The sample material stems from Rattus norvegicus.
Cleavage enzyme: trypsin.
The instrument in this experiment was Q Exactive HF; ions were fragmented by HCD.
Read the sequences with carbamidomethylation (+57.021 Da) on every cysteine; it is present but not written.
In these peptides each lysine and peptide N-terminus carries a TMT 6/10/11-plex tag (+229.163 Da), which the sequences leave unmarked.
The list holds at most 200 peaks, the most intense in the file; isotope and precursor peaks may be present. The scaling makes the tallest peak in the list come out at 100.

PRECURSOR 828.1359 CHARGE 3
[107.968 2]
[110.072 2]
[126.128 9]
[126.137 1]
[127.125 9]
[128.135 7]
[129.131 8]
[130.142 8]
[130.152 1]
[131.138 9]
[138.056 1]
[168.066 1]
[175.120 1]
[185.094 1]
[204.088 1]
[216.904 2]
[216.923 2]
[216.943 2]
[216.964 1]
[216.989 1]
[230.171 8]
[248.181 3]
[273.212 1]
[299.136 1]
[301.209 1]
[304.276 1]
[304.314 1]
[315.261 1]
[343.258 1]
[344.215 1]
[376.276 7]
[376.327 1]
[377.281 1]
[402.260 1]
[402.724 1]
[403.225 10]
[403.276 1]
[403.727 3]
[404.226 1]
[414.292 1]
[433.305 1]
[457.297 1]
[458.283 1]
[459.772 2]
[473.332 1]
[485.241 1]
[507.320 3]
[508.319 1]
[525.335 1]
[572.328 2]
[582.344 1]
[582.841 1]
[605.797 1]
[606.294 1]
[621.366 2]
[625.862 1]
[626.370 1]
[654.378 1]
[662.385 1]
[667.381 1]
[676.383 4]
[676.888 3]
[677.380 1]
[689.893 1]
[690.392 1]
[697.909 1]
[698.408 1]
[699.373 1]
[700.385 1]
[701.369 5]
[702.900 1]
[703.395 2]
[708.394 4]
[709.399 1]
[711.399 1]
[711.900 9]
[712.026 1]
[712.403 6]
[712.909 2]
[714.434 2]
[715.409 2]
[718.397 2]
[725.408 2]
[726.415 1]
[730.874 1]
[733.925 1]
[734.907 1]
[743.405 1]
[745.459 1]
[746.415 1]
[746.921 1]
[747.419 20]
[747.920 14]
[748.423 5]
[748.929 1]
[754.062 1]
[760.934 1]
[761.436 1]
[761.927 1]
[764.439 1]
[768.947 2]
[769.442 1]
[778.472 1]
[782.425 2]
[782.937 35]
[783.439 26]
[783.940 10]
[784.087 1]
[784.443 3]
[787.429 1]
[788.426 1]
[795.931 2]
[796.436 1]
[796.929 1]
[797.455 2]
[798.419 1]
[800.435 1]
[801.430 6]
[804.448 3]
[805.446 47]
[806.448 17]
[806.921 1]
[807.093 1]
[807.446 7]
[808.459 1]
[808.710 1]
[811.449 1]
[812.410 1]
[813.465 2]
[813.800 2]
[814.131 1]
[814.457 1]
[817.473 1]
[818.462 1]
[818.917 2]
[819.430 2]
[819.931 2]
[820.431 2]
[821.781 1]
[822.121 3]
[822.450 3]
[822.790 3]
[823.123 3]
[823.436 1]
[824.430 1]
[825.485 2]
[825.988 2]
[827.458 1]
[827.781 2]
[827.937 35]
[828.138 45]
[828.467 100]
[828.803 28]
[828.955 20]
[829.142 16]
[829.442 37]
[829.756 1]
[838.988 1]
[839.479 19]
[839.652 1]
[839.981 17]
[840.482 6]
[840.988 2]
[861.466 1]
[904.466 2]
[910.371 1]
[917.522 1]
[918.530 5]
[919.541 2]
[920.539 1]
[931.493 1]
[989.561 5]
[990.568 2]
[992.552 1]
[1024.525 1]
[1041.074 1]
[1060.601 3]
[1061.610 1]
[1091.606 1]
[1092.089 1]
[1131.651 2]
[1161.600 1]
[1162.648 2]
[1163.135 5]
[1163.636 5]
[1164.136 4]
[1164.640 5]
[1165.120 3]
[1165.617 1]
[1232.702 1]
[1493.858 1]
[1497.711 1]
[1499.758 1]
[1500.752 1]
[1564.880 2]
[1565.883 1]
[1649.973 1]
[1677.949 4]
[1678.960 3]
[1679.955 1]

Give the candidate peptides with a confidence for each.
ATPRPTPVNSTAAALPSNMK, 0.99

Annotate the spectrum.
126.128 → reporter
127.125 → reporter
128.135 → reporter
129.131 → reporter
130.142 → reporter
131.138 → reporter
185.094 → int. PS
230.171 → tag ion
273.212 → a1
299.136 → int. PSN
301.209 → b1
376.276 → y1
377.281 → y1+i
402.260 → b2
403.225 → y5(2+)
403.727 → y5(2+)+i
404.226 → y5(2+)+2i
459.772 → y6(2+)
507.320 → y2
508.319 → y2+i
582.344 → b9(2+)
582.841 → b9(2+)+i
621.366 → y3
625.862 → b10(2+)
667.381 → b11-H2O(2+)
676.383 → b11(2+)
676.888 → b11(2+)+i
702.900 → b12-H2O(2+)
703.395 → b12-NH3(2+)
708.394 → y4
709.399 → y4+i
711.900 → b12(2+)
712.403 → b12(2+)+i
712.909 → b12(2+)+2i
747.419 → b13(2+)
747.920 → b13(2+)+i
748.423 → b13(2+)+2i
748.929 → b13(2+)+3i
782.937 → b14(2+)
783.439 → b14(2+)+i
783.940 → b14(2+)+2i
784.443 → b14(2+)+3i
787.429 → y5-H2O
788.426 → y5-H2O+i
805.446 → y5
806.448 → y5+i
806.921 → y14-NH3(2+)
807.446 → y5+2i
822.121 → precursor-H2O(3+)
822.450 → precursor-H2O(3+)+i
822.790 → precursor-H2O(3+)+2i
823.123 → precursor-H2O(3+)+3i
828.138 → precursor(3+)
828.467 → precursor(3+)+i
828.803 → precursor(3+)+2i
829.142 → precursor(3+)+3i
839.479 → b15(2+)
839.981 → b15(2+)+i
840.482 → b15(2+)+2i
840.988 → b15(2+)+3i
918.530 → y6
919.541 → y6+i
920.539 → y6+2i
989.561 → y7
990.568 → y7+i
992.552 → y17(2+)
1041.074 → y18(2+)
1060.601 → y8
1061.610 → y8+i
1091.606 → y19(2+)
1131.651 → y9
1232.702 → y10
1493.858 → b13
1564.880 → b14
1565.883 → b14+i
1677.949 → b15
1678.960 → b15+i
1679.955 → b15+2i

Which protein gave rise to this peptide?
Treacher Collins Franceschetti syndrome 1, homolog (Predicted), isoform CRA_a (Tcof1_predicted, A6IXE0), residues 102 to 121; the same sequence is also encoded elsewhere (other genes: 1).